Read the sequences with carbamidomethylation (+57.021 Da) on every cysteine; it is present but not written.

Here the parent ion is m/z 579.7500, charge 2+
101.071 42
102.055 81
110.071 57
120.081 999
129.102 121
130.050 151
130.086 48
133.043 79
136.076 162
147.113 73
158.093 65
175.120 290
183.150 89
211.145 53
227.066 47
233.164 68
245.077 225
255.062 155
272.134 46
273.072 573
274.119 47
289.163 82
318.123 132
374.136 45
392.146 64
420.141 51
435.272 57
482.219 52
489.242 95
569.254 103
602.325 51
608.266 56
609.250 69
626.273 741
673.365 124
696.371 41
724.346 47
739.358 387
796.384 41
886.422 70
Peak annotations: F immonium at 120.081, a(1) at 130.050, C(cam) immonium at 133.043, y(1)-NH3 at 158.093, y(1) at 175.120, a(2) at 245.077, b(2)-H2O at 255.062, b(2) at 273.072, y(2)-NH3 at 318.123, a(3) at 392.146, b(3) at 420.141, y(3) at 482.219, y(4) at 569.254, y(5)-H2O at 608.266, y(5)-NH3 at 609.250, y(5) at 626.273, y(6) at 739.358, y(7) at 886.422
Sequence: [+42.0106]-DDFLGSFCR 99%
Chemical formula: C50H71N13O17S | Calculated monoisotopic mass: 1157.4812 Da | Precursor error: +3.7 ppm | Species: Homo sapiens | Precursor neutral mass: 1157.485 Da

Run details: The sample originates from Homo sapiens. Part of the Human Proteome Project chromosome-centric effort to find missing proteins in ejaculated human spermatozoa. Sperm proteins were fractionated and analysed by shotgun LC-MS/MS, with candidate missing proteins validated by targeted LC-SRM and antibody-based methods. Conditions of this sample: material: ejaculated spermatozoa. Protein digestion was performed with trypsin. Fragmentation method: HCD.